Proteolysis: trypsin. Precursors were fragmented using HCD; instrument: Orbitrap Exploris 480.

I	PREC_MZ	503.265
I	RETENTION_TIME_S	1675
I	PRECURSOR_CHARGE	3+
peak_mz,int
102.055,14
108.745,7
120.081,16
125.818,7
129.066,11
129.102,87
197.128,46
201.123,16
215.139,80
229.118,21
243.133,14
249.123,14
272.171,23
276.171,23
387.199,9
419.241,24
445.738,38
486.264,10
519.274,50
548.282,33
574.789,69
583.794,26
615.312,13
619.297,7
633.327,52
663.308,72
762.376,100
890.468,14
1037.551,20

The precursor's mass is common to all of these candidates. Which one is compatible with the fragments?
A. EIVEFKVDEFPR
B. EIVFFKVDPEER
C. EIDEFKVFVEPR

Final answer: A, EIVEFKVDEFPR. Matches among the b and y ions: 11 for A, 3 for B and 4 for C.

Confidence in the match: very strong, 99%
Peak labels:
* 272.17 = y2
* 419.24 = y3
* 548.28 = y4
* 663.31 = y5
* 762.38 = y6
* 890.47 = y7
* 445.74 = y7++
* 519.27 = y8++
* 583.79 = y9++
* 633.33 = y10++
* 243.13 = b2
* 574.79 = y9-H2O++
* 102.06 = a1
* 215.14 = a2
* 201.12 = VE-CO internal
* 229.12 = VE internal
* 276.17 = FK internal
* 120.08 = immonium F